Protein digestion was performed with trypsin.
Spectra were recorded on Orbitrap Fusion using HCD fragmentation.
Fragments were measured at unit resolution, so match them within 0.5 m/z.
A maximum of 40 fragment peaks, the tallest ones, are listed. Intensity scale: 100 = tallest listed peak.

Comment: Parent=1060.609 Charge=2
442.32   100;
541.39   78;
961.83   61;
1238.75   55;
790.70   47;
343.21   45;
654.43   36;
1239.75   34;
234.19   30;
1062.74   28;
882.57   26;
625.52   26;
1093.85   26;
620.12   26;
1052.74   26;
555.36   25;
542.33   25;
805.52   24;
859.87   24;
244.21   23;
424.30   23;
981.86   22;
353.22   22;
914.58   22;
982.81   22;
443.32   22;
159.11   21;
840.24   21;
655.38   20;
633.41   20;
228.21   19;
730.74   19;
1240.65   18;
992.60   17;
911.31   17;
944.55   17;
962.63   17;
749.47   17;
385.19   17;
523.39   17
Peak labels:
y2 234.19
a4 343.21
b4-H2O 353.22
b5-H2O 424.30
b5 442.32
b5 M+1 443.32
b6-H2O 523.39
b6 541.39
b6 M+1 542.33
y12^2 620.12
y6 633.41
b7 654.43
b7 M+1 655.38
b8-H2O 749.47
y15^2 790.70
y16^2 840.24
b9 882.57
y18^2 911.31
y9 914.58
y19^2 961.83
y12 1238.75
y12 M+1 1239.75
Match: VVTAAVILDPARPIAGLNDSK
Estimated probability: 0.90
Modifications: none; Calculated mass: 2119.2001 Da; Matched intensity: 66%; Cleavages seen: 9 of 20; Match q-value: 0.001; Measured neutral mass: 2119.203 Da; Order not shown by the fragments: L8-D9, P10-R12, P13-A15, G16-D19, S20-K21